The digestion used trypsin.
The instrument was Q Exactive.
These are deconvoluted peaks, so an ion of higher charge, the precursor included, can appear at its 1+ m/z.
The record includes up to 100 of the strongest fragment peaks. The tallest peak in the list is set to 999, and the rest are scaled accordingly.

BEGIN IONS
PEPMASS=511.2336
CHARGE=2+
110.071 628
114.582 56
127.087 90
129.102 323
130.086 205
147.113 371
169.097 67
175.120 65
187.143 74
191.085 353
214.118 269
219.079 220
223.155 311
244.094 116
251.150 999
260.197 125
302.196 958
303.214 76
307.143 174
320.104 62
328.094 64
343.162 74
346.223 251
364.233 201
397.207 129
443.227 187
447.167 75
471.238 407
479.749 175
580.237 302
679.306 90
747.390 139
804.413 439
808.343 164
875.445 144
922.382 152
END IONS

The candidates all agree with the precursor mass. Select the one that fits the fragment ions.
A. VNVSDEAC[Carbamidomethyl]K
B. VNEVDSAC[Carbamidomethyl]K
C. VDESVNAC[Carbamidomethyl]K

B.

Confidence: very strong
Fragment ions: {"y1": 147.11, "y2": 307.14, "y5": 580.24, "y6": 679.31, "y7": 808.34, "y8": 922.38, "b2": 214.12, "b3": 343.16, "y1-H2O": 129.10, "y1-NH3": 130.09}